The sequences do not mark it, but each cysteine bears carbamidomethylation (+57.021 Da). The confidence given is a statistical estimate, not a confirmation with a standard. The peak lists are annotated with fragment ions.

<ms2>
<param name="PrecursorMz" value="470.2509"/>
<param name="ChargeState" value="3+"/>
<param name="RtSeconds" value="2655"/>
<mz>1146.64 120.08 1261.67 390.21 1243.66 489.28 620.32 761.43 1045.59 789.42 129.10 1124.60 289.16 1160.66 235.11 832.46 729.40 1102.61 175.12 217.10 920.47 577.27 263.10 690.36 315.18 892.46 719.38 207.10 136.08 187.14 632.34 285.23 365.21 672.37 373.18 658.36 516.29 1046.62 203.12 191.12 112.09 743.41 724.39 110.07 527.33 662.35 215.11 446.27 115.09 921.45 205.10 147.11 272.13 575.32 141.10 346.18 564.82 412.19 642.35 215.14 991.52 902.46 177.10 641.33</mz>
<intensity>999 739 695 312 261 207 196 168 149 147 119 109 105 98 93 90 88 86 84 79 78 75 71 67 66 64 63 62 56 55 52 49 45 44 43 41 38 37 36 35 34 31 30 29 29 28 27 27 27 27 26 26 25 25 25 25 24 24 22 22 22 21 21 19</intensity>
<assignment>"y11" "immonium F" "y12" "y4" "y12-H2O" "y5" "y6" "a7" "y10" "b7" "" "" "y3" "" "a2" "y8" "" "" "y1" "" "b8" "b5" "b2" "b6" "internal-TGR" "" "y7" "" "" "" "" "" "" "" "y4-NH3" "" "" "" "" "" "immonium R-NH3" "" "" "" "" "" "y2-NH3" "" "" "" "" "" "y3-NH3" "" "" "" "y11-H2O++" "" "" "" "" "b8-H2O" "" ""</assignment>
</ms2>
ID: FDTGRLVMVTGGR (99%)
Modifications: none; Calculated mass: 1407.7293 Da; Cleavages seen: 10 of 12; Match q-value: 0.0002

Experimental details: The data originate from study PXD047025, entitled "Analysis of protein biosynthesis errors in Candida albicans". Derived from Candida albicans. The enzyme used for digestion was trypsin. Spectrometer: Q Exactive.